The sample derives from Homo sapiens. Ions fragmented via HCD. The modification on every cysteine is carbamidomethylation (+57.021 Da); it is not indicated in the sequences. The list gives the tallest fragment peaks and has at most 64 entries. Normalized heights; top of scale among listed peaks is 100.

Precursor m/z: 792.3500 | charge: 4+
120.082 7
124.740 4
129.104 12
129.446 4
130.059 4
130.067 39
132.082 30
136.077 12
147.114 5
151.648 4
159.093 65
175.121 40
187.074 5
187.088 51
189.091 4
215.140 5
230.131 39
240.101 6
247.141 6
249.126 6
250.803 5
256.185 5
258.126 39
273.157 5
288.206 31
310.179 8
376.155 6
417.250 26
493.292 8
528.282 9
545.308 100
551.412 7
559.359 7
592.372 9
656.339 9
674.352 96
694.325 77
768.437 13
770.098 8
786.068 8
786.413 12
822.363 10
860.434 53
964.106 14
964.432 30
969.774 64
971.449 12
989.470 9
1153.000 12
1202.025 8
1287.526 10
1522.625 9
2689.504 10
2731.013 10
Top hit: (+43.01)-DPQFGLIKAWSTGDCDNGGDEWEQEIR (fairly confident, 90%)
Molecular formula: C135H196N38O49S | Calculated mass: 3165.3734 Da | Error: -0.8 ppm | Matched intensity: 50% | Cleavages seen: 7 of 26 | Taxon: Homo sapiens | Measured neutral mass: 3165.371 Da | Order not fixed by the main ion series: D1-D20
Explained peaks: 120.082 [Imm-F], 159.093 [Imm-W], 175.121 [y1], 230.131 [internal AW-CO], 258.126 [internal AW], 273.157 [y4++], 288.206 [y2], 417.250 [y3], 528.282 [y4-NH3], 545.308 [y4], 656.339 [y5-H2O], 674.352 [y5], 860.434 [y6], 971.449 [y7-H2O], 989.470 [y7]